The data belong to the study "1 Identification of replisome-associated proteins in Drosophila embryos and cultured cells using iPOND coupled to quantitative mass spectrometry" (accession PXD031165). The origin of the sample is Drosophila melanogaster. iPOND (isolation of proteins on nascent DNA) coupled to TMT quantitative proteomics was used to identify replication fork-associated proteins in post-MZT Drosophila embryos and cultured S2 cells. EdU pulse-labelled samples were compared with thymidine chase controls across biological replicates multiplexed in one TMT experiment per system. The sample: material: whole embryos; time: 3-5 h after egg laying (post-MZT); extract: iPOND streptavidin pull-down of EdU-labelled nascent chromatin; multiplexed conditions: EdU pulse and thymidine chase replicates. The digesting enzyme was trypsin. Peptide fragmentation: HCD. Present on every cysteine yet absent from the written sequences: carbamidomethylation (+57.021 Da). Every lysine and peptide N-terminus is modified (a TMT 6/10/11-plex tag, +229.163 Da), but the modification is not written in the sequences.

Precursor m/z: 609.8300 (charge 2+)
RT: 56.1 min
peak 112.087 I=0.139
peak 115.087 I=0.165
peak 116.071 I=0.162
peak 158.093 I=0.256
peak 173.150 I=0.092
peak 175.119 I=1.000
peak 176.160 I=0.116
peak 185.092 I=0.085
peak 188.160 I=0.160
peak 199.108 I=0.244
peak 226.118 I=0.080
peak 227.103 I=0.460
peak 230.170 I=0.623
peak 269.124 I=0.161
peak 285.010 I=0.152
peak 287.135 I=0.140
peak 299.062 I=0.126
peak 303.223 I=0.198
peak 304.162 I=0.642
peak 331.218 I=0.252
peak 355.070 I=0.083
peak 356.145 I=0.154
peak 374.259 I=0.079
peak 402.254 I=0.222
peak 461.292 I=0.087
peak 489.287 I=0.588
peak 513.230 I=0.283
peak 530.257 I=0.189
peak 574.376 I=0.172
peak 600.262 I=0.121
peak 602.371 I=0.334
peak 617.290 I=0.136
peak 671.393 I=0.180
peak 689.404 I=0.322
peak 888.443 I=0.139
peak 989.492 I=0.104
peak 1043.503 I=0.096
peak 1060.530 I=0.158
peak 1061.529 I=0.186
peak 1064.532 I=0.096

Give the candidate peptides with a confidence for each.
1) TASLSPEER: 0.99

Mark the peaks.
112.087: imm(R-NH3) | 158.093: y1-NH3 | 175.119: y1 | 185.092: int SP | 199.108: int PE-CO | 227.103: int PE | 230.170: intact tag | 287.135: y2-NH3 | 303.223: a1 | 304.162: y2 | 331.218: b1 | 356.145: int PEE | 374.259: a2 | 402.254: b2 | 461.292: a3 | 489.287: b3 | 513.230: y4-NH3 | 530.257: y4 | 574.376: a4 | 600.262: y5-NH3 | 602.371: b4 | 617.290: y5 | 671.393: b5-H2O | 689.404: b5 | 888.443: y8

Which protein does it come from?
Ubiquitin carboxyl-terminal hydrolase (Uch, P35122), residues 122 to 130.

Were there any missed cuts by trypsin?
Count: 0.

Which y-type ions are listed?
y1, y2, y4, y5 and y8.